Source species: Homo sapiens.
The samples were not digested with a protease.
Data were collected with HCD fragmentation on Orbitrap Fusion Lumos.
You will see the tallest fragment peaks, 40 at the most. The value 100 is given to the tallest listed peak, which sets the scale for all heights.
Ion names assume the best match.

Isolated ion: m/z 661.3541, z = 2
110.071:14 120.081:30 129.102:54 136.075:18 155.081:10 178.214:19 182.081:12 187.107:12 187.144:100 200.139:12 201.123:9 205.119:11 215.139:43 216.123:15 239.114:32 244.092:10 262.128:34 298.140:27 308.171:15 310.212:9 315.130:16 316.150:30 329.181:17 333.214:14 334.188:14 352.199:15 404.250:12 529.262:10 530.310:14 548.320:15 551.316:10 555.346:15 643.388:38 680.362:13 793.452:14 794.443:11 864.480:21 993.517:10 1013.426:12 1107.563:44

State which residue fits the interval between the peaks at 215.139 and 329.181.
The spacing of 114.042 matches asparagine (N), whose residue mass is 114.043.

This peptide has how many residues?
The peptide has 12 residues.

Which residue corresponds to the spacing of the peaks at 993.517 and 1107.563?
The gap equals 114.046 and corresponds to asparagine (N), which has a residue mass of 114.043.

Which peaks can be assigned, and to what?
205.119 y_2 +SV | 333.214 y_3 +K | 404.250 y_4 +A | 551.316 y_5 +F | 680.362 y_6 +E | 793.452 y_7 +L | 864.480 y_8 +A | 993.517 y_9 +E | 1107.563 y_10 +N | 215.139 b_2 +TL | 329.181 b_3 +N | 529.262 b_5 +EA | 187.107 y_2-H2O | 187.144 a_2 | 200.139 internal-AK | 244.092 internal-NE | 315.130 internal-NEA | 120.081 F immonium

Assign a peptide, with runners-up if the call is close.
TLNEALEFAKSV, very strong

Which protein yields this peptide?
Carbamoyl-phosphate synthase [ammonia], mitochondrial (CPS1, P31327), residues 1111 to 1122.

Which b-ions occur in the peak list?
b2, b3 and b5.

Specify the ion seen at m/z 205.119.
That's y_2 at m/z 205.119, in other words the last 2 residues (SV), charge 1+.